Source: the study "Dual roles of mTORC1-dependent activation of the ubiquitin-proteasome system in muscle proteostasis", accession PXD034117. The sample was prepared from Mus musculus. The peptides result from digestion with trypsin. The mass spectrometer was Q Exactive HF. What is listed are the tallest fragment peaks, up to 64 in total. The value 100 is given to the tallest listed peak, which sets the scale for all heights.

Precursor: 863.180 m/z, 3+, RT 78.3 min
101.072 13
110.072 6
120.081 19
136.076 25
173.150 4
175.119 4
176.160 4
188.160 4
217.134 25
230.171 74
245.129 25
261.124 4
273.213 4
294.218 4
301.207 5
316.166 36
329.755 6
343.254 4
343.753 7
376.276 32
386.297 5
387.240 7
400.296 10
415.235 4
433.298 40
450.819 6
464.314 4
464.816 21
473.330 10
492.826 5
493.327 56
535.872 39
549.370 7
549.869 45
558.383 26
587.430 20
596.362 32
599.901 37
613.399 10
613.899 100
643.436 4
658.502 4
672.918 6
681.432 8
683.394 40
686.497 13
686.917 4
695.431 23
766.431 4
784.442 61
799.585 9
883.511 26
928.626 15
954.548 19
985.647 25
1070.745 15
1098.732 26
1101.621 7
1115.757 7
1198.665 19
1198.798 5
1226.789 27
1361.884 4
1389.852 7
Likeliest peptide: [TMT6plex]-K[TMT6plex]VLEGLQYPFAVTSYGK[TMT6plex] (confidence 0.99)
Modifications: a TMT 6/10/11-plex tag on the N-terminus, a TMT 6/10/11-plex tag on K1 and a TMT 6/10/11-plex tag on K17 | Theoretical neutral mass: 2586.5030 Da | Matched intensity: 79% | Bonds covered: 16 of 16 | From protein: Nidogen-1 (Nid1, P10493) | Location: 1143-1159 | Organism: Mus musculus | Observed mass: 2586.518 Da | Order taken from the database: none
Matched peaks:
613.899: b7++
230.171: tag ion
784.442: y5
493.327: b5++
549.869: b6++
433.298: y2
683.394: y4
316.166: internal PFA
596.362: y3
376.276: y1
1226.789: b7
1098.732: b6
883.511: y6
136.076: immonium Y
245.129: internal PF
985.647: b5
217.134: internal PF-CO
695.431: b8++
464.816: b4++
587.430: b1
954.548: y7
120.081: immonium F
1198.665: y9
928.626: b4
101.072: immonium Q
686.497: b2
400.296: b3++
799.585: b3
1101.621: y8
1389.852: b8
343.753: b2++
1198.798: a7
415.235: internal PFAV
686.917: b8-NH3++
261.124: internal YP
658.502: a2
766.431: y5-H2O
294.218: b1++